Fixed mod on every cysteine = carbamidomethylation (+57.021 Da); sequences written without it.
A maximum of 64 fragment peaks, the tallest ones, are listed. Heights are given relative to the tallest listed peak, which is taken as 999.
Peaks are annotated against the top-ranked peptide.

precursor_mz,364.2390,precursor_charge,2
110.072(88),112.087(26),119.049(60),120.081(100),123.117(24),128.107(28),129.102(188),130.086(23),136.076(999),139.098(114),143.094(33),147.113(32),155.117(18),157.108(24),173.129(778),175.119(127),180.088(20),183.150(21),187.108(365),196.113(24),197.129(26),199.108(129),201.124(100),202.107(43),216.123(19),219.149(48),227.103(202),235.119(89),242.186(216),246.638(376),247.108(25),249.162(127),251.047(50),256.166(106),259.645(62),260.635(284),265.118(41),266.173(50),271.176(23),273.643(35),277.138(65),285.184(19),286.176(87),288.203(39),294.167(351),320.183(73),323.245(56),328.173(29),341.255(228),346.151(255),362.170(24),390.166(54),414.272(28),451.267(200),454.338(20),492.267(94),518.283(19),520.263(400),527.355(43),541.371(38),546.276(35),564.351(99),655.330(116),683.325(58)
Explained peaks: a2 173.129 | y2 187.108 | b2 201.124 | y3 286.176 | y4 414.272 | y5 527.355 | b5 541.371
Match: SLLKVPA
Estimated confidence: 95%
Precursor error: -0.7 ppm
Backbone bonds with an ion: 4 of 6
Organism: Homo sapiens
Neutral mass: 726.463 Da
Residues whose order the peaks leave open: S1-L2, P6-A7

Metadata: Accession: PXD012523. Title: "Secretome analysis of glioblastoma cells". The material is from Homo sapiens. The study asks which proteins glioblastoma cells secrete under hypoxia in a PERK-dependent way. Conditioned serum-free media from LN308 cells were collected after 72 h under hypoxia or normoxia, with or without the PERK inhibitor GSK2606414, and analysed by label-free shotgun proteomics. Sample conditions: strain: LN308 glioblastoma cell line; material: conditioned medium (secretome); medium: serum-free DMEM; extract: ethanol-precipitated proteins, tryptic digest. Enzyme used for proteolysis: trypsin. These are HCD spectra acquired on Q Exactive.